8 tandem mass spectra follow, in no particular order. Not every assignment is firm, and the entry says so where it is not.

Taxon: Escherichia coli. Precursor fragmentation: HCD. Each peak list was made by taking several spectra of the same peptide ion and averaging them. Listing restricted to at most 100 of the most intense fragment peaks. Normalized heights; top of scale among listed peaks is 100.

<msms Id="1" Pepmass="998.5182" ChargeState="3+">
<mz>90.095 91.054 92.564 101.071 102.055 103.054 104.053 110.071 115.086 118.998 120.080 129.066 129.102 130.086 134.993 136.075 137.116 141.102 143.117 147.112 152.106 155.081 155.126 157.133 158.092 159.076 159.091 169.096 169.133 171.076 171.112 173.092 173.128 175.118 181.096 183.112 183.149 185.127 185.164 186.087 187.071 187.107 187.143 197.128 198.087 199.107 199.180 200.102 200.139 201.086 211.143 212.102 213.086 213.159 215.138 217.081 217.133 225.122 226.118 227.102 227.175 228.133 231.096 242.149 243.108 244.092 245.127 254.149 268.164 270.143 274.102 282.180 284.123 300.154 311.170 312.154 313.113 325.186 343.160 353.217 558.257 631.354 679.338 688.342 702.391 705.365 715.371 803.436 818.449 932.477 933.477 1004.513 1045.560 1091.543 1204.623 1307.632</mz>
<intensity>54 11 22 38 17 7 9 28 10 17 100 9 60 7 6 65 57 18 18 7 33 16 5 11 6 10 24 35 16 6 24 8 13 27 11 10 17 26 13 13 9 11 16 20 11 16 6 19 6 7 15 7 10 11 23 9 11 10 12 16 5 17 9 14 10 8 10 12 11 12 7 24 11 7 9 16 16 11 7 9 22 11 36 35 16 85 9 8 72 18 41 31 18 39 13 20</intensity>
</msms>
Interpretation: KFNQLATEIDNTVVLCISADLPFAQSR
Est. probability: 0.99
Mods: none; Species: Escherichia coli
Annotation:
| m/z | ion |
|---|---|
| 120.080 | immonium F |
| 705.365 | y6 |
| 818.449 | y7 |
| 933.477 | y8 |
| 1091.543 | y10 |
| 101.071 | immonium Q |
| 679.338 | b12-H2O++ |
| 688.342 | b12++ |
| 1004.513 | y9 |
| 175.118 | y1 |
| 1307.632 | y12 |
| 1045.560 | b9 |
| 932.477 | b8 |
| 102.055 | immonium E |
| 702.391 | b6 |
| 1204.623 | y11 |
| 631.354 | b5 |
| 803.436 | b7 |
| 343.160 | internal IDN |
| 300.154 | internal ADL |
| 274.102 | internal SAD |
| 158.092 | y1-NH3 |

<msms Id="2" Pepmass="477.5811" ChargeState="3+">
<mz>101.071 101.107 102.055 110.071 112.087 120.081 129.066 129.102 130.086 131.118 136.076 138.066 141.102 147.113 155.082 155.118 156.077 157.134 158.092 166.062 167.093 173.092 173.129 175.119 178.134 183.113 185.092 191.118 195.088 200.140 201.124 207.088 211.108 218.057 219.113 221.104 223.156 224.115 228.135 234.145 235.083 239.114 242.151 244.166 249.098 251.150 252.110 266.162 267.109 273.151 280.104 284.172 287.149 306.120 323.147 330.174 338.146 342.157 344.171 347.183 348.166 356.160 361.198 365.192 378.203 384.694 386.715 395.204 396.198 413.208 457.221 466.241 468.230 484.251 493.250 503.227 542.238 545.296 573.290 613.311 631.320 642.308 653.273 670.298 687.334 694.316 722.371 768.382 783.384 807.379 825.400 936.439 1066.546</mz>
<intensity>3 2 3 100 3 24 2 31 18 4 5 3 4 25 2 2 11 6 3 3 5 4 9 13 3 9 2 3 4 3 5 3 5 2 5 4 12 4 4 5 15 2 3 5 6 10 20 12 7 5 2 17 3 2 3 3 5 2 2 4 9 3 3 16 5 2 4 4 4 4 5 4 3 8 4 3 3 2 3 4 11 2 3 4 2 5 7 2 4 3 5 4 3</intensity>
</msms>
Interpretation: INHLQGHFAEHK
Est. probability: 0.99
Mods: none; Species: Escherichia coli
Annotation:
| m/z | ion |
|---|---|
| 110.071 | immonium H |
| 129.102 | y1-H2O |
| 147.113 | y1 |
| 120.081 | immonium F |
| 252.110 | internal NH |
| 130.086 | y1-NH3 |
| 284.172 | y2 |
| 365.192 | b3 |
| 266.162 | y2-H2O |
| 223.156 | internal HL-CO |
| 631.320 | y5 |
| 251.150 | internal HL |
| 348.166 | b3-NH3 |
| 484.251 | y4 |
| 267.109 | internal EH |
| 249.098 | internal EH-H2O |
| 825.400 | y7 |
| 211.108 | b2-NH3 |
| 167.093 | internal GH-CO |
| 219.113 | internal FA |
| 338.146 | internal AEH |
| 493.250 | internal NHLQ |
| 466.241 | y4-H2O |
| 195.088 | internal GH |
| 613.311 | y5-H2O |
| 395.204 | y3-H2O |
| 347.183 | b3-H2O |
| 224.115 | internal NH-CO |
| 783.384 | b7-NH3 |
| 936.439 | y8-NH3 |
| 228.135 | b2 |
| 101.071 | immonium Q |
| 1066.546 | y9 |
| 200.140 | a2 |
| 191.118 | internal FA-CO |
| 468.230 | y8-H2O++ |
| 242.151 | internal LQ |
| 102.055 | immonium E |
| 323.147 | internal QGH |
| 342.157 | internal GHF |
| 384.694 | y6++ |
| 239.114 | internal EH-CO |
| 768.382 | y6 |
| 101.107 | immonium K |

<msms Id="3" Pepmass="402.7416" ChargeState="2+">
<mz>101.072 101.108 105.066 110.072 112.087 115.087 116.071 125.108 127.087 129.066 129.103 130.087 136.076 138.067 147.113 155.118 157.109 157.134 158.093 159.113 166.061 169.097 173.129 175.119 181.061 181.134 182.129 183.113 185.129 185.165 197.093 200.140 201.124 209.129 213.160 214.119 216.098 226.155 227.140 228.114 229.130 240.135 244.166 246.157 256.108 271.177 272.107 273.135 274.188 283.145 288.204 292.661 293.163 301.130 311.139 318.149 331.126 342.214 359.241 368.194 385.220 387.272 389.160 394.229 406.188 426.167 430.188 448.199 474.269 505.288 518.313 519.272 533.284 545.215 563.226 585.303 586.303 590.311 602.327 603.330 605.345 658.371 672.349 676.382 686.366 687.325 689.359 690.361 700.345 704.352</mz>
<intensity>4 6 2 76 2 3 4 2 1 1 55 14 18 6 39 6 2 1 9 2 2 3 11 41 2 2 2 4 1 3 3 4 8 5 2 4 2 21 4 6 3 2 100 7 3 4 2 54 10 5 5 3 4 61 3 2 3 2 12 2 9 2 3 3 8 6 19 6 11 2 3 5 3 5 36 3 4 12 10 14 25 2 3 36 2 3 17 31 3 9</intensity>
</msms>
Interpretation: KASMVLR
Est. probability: 0.99
Mods: none; Species: Escherichia coli
Annotation:
| m/z | ion |
|---|---|
| 175.119 | y1 |
| 676.382 | y6 |
| 605.345 | y5 |
| 158.093 | y1-NH3 |
| 101.108 | a1 |
| 288.204 | y2 |
| 183.113 | b2-NH3 |
| 271.177 | y2-NH3 |
| 200.140 | b2 |
| 394.229 | precursor-NH3++ |
| 518.313 | y4 |
| 387.272 | y3 |
| 112.087 | immonium R-NH3 |
| 658.371 | y6-H2O |
| 182.129 | b2-H2O |
| 157.109 | y1-H2O |

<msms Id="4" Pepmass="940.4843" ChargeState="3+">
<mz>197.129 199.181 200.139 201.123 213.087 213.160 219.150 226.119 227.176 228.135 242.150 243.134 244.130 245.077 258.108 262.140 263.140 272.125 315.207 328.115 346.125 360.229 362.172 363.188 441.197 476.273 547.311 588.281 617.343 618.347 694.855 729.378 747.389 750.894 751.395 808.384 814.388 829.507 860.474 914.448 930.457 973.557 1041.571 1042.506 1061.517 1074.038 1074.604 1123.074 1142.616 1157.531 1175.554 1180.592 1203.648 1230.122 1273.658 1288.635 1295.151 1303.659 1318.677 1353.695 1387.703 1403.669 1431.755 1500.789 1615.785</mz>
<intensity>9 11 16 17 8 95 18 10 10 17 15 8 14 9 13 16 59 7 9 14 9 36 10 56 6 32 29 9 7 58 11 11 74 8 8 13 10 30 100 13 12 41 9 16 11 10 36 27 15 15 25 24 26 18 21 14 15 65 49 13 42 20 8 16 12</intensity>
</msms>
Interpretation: IVFVDVRPDTMN(+0.98)IDETLIEAAITDK
Est. probability: 0.99
Mods: deamidation on N12; Species: Escherichia coli
Annotation:
| m/z | ion |
|---|---|
| 860.474 | y8 |
| 213.160 | b2 |
| 747.389 | y7 |
| 618.347 | y6 |
| 363.188 | y3 |
| 1318.677 | y12 |
| 973.557 | y9 |
| 360.229 | b3 |
| 1074.604 | y10 |
| 476.273 | y4 |
| 547.311 | y5 |
| 1203.648 | y11 |
| 1273.658 | b11 |
| 262.140 | y2 |
| 1295.151 | y23-H2O++ |
| 1142.616 | b10 |
| 328.115 | internal DET-H2O |
| 244.130 | y2-H2O |
| 1353.695 | y24++ |
| 199.181 | internal LI-CO |
| 694.855 | b12++ |
| 729.378 | y7-H2O |
| 1074.038 | y19++ |
| 227.176 | internal LI |
| 362.172 | internal FVD |
| 346.125 | internal DET |
| 245.077 | internal DE |
| 1041.571 | b9 |
| 751.395 | b13++ |
| 243.134 | internal IE |
| 1431.755 | y13 |
| 213.087 | internal PD |
| 272.125 | internal EAA |

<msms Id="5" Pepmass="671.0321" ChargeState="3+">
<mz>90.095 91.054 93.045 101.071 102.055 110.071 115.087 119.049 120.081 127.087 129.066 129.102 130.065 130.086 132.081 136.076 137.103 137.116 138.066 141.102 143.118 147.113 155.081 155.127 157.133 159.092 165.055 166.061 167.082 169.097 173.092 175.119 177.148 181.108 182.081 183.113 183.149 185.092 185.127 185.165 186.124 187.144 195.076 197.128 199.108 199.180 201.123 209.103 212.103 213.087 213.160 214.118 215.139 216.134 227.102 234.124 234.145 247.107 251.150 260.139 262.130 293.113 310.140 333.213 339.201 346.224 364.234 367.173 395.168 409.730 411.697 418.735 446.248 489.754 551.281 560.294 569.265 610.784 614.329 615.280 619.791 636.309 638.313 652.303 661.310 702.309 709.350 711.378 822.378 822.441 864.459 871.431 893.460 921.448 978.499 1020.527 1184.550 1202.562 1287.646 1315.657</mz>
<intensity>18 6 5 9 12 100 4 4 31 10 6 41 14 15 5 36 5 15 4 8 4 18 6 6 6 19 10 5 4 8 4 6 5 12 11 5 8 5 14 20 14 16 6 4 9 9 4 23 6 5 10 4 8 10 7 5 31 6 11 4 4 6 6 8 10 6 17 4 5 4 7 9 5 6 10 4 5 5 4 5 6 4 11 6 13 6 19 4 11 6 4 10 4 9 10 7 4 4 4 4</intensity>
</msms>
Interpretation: ILHAADATGREVETTLVSK
Est. probability: 0.60
Annotation:
| m/z | ion |
|---|---|
| 110.071 | immonium H |
| 129.102 | y1-H2O |
| 234.145 | y2 |
| 147.113 | y1 |
| 364.234 | b3 |
| 130.086 | y1-NH3 |
| 102.055 | immonium E |
| 216.134 | y2-H2O |
| 199.180 | a2 |
| 333.213 | y3 |
| 215.139 | y4-NH3++ |
| 346.224 | b3-H2O |
| 395.168 | internal HAAD |

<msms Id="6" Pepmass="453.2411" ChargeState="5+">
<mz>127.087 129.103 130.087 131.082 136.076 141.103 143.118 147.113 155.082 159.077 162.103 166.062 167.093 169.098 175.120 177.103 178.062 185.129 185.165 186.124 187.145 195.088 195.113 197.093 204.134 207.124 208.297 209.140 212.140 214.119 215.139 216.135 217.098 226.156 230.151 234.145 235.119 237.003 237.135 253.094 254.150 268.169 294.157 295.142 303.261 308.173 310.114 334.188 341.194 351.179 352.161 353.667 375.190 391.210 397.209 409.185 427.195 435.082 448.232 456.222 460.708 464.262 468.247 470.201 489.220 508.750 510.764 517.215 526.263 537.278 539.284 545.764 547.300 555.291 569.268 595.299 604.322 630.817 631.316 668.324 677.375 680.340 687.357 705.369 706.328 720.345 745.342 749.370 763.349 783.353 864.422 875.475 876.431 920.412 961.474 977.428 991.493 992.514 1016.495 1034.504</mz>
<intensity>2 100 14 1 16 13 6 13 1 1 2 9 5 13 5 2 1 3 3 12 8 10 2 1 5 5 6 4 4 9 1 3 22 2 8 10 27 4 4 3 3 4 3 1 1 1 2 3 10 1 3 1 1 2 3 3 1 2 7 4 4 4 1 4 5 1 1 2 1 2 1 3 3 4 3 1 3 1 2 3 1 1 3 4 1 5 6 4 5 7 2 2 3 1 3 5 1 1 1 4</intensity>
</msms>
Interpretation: IVSYGKEKPAVLGHDEAAYSK
Est. probability: 0.99
Mods: none; Species: Escherichia coli
Annotation:
| m/z | ion |
|---|---|
| 129.103 | y1-H2O |
| 136.076 | immonium Y |
| 130.087 | y1-NH3 |
| 147.113 | y1 |
| 234.145 | y2 |
| 783.353 | y7 |
| 489.220 | y9++ |
| 977.428 | y9 |
| 460.708 | y8++ |
| 545.764 | y10++ |
| 397.209 | y3 |
| 185.165 | a2 |
| 668.324 | y6 |
| 216.135 | y2-H2O |
| 468.247 | y4 |
| 595.299 | y11++ |
| 630.817 | y12++ |
| 539.284 | y5 |
| 920.412 | y8 |

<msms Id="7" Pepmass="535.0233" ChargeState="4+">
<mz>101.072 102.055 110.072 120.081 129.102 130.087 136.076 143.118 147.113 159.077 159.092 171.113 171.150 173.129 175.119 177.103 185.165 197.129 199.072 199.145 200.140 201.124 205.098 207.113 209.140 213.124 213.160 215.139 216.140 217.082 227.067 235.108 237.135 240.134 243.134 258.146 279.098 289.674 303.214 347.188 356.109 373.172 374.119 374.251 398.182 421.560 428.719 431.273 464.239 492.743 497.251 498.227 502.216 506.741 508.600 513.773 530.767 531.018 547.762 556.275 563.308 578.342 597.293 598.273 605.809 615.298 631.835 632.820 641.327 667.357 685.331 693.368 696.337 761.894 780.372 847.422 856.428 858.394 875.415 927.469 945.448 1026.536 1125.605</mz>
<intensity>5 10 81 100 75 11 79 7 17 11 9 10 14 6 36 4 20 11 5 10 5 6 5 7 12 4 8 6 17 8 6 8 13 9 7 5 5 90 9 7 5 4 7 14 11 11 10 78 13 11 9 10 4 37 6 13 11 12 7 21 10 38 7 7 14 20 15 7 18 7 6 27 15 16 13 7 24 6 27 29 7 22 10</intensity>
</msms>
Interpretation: KEDELPYHVVAYDFGAKR
Est. probability: 0.99
Mods: none
Annotation:
| m/z | ion |
|---|---|
| 120.081 | immonium F |
| 289.674 | y5++ |
| 110.072 | immonium H |
| 136.076 | immonium Y |
| 431.273 | y4 |
| 578.342 | y5 |
| 506.741 | b8++ |
| 175.119 | y1 |
| 927.469 | y8 |
| 875.415 | b7 |
| 693.368 | y6 |
| 856.428 | y7 |
| 1026.536 | y9 |
| 556.275 | b9++ |
| 615.298 | b5 |
| 641.327 | b11++ |
| 216.140 | y4++ |
| 761.894 | y13++ |
| 631.835 | y11++ |
| 171.150 | internal VV-CO |
| 374.251 | y3 |
| 605.809 | b10++ |
| 464.239 | y8++ |
| 780.372 | b13++ |
| 513.773 | y9++ |
| 237.135 | internal HV |
| 531.018 | precursor-NH3++++ isotope |
| 209.140 | internal HV-CO |
| 398.182 | internal PYH |
| 421.560 | y11+++ |
| 530.767 | precursor-NH3++++ |
| 428.719 | y7++ |
| 563.308 | y10++ |
| 498.227 | b8-NH3++ |
| 1125.605 | y10 |
| 171.113 | internal VA |
| 199.145 | internal VV |
| 102.055 | immonium E |
| 497.251 | internal PYHV |
| 303.214 | y2 |
| 240.134 | b2-H2O |
| 235.108 | internal AY |
| 207.113 | internal AY-CO |
| 847.422 | a7 |
| 143.118 | internal VA-CO |
| 632.820 | b11-NH3++ |
| 667.357 | internal PYHVVA |
| 597.293 | b5-H2O |
| 243.134 | internal EL |
| 374.119 | internal EDE |
| 347.188 | y6++ |
| 547.762 | b9-NH3++ |
| 598.273 | b5-NH3 |
| 215.139 | internal EL-CO |
| 858.394 | b7-NH3 |
| 356.109 | internal EDE-H2O |
| 258.146 | b2 |
| 200.140 | internal AK |
| 205.098 | internal FG |
| 279.098 | internal YD |
| 373.172 | b3 |
| 502.216 | b4 |
| 177.103 | internal FG-CO |

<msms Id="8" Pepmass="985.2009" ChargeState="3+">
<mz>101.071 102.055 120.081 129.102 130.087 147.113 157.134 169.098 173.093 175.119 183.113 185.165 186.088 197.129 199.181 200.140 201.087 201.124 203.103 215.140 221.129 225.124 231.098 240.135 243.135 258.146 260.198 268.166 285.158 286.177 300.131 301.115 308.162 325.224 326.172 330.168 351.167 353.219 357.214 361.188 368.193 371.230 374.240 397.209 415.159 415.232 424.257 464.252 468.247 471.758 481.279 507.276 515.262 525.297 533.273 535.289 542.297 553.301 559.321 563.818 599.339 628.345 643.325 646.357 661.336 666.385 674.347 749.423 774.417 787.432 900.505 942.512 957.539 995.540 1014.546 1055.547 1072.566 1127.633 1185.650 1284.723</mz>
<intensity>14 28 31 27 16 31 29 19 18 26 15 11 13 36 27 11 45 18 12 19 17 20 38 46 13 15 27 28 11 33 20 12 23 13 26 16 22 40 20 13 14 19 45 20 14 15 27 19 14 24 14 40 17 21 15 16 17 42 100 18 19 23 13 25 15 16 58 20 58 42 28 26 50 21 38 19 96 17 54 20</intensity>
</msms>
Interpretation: IATFGGVQPAALAELTEVLN(+0.98)GLLDGQNLK
Est. probability: 0.99
Mods: deamidation on N20; Species: Escherichia coli
Annotation:
| m/z | ion |
|---|---|
| 559.321 | y5 |
| 1072.566 | y10 |
| 774.417 | b8 |
| 674.347 | y6 |
| 1185.650 | y11 |
| 957.539 | y9 |
| 240.135 | internal PAA |
| 374.240 | y3 |
| 201.087 | internal AE |
| 787.432 | y7 |
| 553.301 | internal PAALAE |
| 353.219 | internal PAAL |
| 231.098 | internal TE |
| 197.129 | internal LT-H2O |
| 286.177 | b3 |
| 120.081 | immonium F |
| 147.113 | y1 |
| 157.134 | a2 |
| 268.166 | b3-H2O |
| 102.055 | immonium E |
| 129.102 | y1-H2O |
| 260.198 | y2 |
| 424.257 | internal PAALA |
| 942.512 | b10 |
| 646.357 | b7 |
| 628.345 | b7-H2O |
| 995.540 | b11-H2O |
| 1284.723 | y12 |
| 300.131 | internal GQN |
| 225.124 | internal EL-H2O |
| 357.214 | y3-NH3 |
| 215.140 | internal LT |
| 1055.547 | y10-NH3 |
| 169.098 | internal PA |
| 173.093 | internal AT |
| 542.297 | y5-NH3 |
| 330.168 | internal TEV |
| 130.087 | y1-NH3 |
| 415.232 | b4-H2O |
| 415.159 | internal DGQN |
| 101.071 | immonium Q |
| 368.193 | internal QPAA |
| 186.088 | internal GQ |
| 361.188 | internal FGGV |
| 243.135 | internal EL |
| 301.115 | internal DGQ |
| 203.103 | internal TE-CO |
| 285.158 | internal GVQ |